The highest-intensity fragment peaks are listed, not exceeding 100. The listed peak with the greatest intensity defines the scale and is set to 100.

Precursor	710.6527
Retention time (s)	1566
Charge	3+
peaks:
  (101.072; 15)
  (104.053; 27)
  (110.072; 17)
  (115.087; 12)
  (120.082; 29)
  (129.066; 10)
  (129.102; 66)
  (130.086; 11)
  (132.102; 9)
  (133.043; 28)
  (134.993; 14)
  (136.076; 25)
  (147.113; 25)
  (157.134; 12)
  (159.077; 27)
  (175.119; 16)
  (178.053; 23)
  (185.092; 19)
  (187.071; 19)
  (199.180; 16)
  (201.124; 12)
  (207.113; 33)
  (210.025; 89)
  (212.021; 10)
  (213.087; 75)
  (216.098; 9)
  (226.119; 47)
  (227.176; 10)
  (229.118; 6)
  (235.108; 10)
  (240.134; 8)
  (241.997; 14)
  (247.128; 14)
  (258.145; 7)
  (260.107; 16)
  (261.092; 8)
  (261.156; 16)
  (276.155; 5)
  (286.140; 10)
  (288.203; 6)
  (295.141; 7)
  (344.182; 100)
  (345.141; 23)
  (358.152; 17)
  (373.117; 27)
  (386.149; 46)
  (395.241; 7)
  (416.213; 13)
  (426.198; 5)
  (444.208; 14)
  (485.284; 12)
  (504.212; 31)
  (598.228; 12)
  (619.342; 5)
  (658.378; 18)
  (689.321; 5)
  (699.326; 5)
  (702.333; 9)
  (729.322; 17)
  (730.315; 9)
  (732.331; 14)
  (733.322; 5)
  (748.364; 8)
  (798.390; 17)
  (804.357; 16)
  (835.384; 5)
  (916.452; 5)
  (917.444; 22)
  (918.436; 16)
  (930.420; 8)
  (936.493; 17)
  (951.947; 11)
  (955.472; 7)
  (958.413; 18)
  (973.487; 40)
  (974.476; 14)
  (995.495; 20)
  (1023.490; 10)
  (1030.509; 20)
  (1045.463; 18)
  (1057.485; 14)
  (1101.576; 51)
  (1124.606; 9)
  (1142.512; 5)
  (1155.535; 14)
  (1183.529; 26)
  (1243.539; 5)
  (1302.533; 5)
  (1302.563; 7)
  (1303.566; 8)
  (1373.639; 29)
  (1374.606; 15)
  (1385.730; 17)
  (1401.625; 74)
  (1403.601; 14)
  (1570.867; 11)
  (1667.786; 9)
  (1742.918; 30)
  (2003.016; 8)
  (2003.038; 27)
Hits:
* SAGEVC[+57.0215]PADRVC[+57.0215]VPQC[+57.0215]PDI | 99%
Mods: carbamidomethylation on C6, carbamidomethylation on C12 and carbamidomethylation on C16; Molecular formula: C86H140N26O31S3; Calculated monoisotopic mass: 2128.9340 Da; Bonds covered: 10 of 18; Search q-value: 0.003; Protein: Uncharacterized protein (ACA1_083920, L8GYL6); Taxon: Acanthamoeba castellanii; Observed mass: 2128.936 Da; Specificity: one end was not made by the enzyme
Labelled peaks:
- y3, 344.182
- b13, 1401.625
- y4, 504.212
- Imm-C(cam), 133.043
- b2, 159.077
- b4, 345.141
- y6, 729.322
- Imm-Q, 101.072
- y2, 247.128
- b5, 444.208
- a5, 416.213
- b3, 216.098
- y1, 132.102
- b12 iso1, 1303.566
- b12, 1302.563
- y2-H2O, 229.118
- b5-H2O, 426.198

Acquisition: The sample was taken from Acanthamoeba castellanii str. Neff. Sample details: strain: Neff; material: purified mature cyst walls. Digest: trypsin.